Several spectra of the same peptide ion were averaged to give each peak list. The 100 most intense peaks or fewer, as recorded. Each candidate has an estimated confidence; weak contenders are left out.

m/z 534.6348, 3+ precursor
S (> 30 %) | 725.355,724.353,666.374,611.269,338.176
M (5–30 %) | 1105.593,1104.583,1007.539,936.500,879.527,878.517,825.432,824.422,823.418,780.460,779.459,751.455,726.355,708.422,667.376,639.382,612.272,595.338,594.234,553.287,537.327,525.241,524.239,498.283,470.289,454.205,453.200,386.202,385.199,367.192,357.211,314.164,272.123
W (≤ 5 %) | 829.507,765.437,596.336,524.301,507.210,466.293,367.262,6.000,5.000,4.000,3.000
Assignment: LAAELPALVLSADYR - 99%
Calculated mass: 1600.8825 Da; Backbone bonds with an ion: 10 of 14
Fragment matches: AAE internal 272.12; AEL internal 314.16; y2 338.18; a4 357.21; b4-H2O 367.19; b4 385.20; b4 13C 386.20; y3 453.20; y3 13C 454.21; a5 470.29; b5 498.28; y4-NH3 507.21; y4 524.24; y4 13C 525.24; y5-NH3 594.23; b6 595.34; b6 13C 596.34; y5 611.27; y5 13C 612.27; b7 666.37; b7 13C 667.38; y6 724.35; y6 13C 725.36; y6 13C2 726.36; a8 751.46; b8 779.46; b8 13C 780.46; y7 823.42; y7 13C 824.42; y7 13C2 825.43; b9 878.52; b9 13C 879.53; y8 936.50; y9 1007.54; y10 1104.58; y10 13C 1105.59

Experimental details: The origin of the sample is Zea mays. Fragmentation was done with CID.